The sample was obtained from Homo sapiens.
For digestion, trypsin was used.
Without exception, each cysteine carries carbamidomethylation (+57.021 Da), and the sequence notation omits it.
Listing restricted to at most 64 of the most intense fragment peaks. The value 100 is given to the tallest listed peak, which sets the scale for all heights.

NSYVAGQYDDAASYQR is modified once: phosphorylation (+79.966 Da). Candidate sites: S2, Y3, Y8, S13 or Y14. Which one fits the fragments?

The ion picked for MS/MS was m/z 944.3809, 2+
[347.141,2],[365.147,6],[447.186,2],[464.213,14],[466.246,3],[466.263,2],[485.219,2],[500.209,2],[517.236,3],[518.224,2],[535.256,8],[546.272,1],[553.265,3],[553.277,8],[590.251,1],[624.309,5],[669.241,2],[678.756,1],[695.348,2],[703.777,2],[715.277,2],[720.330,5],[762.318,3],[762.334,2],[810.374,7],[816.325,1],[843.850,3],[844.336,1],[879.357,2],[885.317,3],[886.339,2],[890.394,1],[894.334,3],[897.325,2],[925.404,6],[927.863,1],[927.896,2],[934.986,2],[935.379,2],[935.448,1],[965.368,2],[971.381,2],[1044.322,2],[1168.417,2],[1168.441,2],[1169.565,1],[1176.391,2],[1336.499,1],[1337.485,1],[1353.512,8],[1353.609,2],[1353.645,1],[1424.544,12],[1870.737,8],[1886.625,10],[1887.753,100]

Fits Y8, not Y3: b4 at 464.213, y11 at 1353.512 and y12 at 1424.544. What is seen for y4 at 553.277, y7 at 810.374 and y8 at 925.404 fits Y8 and does not fit S13. b4 at 464.213, y11 at 1353.512 and y12 at 1424.544 can be explained by Y8 but not by S2. The answer is Y8, corresponding to NSYVAGQY[Phospho]DDAASYQR.

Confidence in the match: 0.99
Identified fragments:
466.246  y3
553.277  y4
624.309  y5
695.348  y6
810.374  y7
925.404  y8
1168.441  y9
1353.512  y11
1424.544  y12
762.318  y13^2
843.850  y14^2
365.147  b3
464.213  b4
535.256  b5
720.330  b7
1336.499  y11-17
703.777  y12-18^2
347.141  b3-18
447.186  b4-17
517.236  b5-18
518.224  b5-17
1176.391  b10-17
935.379  parent-18^2
1887.753  parent